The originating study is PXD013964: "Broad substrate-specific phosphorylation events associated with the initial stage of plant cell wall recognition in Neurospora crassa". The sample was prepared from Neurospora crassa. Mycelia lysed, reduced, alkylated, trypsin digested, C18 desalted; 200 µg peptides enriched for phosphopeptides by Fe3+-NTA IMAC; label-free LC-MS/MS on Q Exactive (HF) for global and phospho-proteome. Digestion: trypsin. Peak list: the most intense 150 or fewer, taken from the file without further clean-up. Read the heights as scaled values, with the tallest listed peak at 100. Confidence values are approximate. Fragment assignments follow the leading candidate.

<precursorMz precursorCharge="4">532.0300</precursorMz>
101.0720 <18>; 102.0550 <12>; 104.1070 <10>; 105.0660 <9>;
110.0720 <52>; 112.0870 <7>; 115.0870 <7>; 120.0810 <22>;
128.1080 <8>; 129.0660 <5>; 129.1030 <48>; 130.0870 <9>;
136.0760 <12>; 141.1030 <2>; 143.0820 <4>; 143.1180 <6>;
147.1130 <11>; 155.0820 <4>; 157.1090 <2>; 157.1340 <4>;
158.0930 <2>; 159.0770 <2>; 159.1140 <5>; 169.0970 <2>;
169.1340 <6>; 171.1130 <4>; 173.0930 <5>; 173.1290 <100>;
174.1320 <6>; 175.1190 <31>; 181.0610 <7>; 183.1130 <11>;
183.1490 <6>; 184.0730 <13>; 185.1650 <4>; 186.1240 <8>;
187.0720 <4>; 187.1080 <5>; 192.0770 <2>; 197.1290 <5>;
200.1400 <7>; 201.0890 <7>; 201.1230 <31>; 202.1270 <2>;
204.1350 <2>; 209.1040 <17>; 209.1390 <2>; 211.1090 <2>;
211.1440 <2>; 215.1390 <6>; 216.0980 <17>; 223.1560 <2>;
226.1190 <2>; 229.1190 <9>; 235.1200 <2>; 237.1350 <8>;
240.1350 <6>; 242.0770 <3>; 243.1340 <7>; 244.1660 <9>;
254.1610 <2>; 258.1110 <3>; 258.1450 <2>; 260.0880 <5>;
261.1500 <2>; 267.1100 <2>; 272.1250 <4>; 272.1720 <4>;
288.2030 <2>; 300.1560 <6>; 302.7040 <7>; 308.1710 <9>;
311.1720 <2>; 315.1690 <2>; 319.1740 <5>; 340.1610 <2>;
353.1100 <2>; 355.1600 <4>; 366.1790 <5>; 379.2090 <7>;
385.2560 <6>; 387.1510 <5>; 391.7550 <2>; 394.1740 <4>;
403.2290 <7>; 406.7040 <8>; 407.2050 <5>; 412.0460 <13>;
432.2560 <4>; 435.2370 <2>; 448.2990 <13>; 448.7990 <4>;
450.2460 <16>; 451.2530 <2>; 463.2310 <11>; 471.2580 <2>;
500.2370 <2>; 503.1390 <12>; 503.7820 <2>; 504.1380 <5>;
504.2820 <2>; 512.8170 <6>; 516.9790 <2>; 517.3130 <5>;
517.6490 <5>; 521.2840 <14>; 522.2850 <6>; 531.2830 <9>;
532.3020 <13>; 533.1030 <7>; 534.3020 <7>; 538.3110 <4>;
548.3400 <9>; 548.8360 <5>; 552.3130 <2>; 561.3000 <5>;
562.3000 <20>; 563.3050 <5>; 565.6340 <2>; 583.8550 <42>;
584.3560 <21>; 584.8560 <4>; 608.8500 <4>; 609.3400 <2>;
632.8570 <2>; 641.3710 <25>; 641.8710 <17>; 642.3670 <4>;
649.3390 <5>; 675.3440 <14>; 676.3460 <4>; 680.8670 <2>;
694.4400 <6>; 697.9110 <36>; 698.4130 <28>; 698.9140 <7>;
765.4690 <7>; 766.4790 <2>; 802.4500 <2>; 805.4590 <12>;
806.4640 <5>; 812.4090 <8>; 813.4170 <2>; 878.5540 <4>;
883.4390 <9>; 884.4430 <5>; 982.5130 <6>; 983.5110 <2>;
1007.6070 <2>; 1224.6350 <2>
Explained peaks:
147.1130 → y1+
244.1660 → y2+
609.3400 → y5+
805.4590 → y7+
403.2290 → y7++
209.1040 → b2+
308.1710 → b3+
379.2090 → b4+
450.2460 → b5+
521.2840 → b6+
649.3390 → b7+
129.1030 → y1-H2O+
130.0870 → y1-NH3+
101.0720 → immonium Q
102.0550 → immonium E
110.0720 → immonium H
451.2530 → b5+ isotope
522.2850 → b6+ isotope
806.4640 → y7+ isotope
Matches:
  AHVAAAQAEDGSLVPVEHVPK	90%
Modifications: none
Formula: C93H149N27O30
Precursor mass error: -2.6 ppm
Intensity explained: 21%
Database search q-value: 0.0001
From protein: STF2-like protein (NCU04314, Q7S7L2)
Location: 11-31
Stretches of unproven order: A1-H2, A8-V14, P15-V16, E17-V19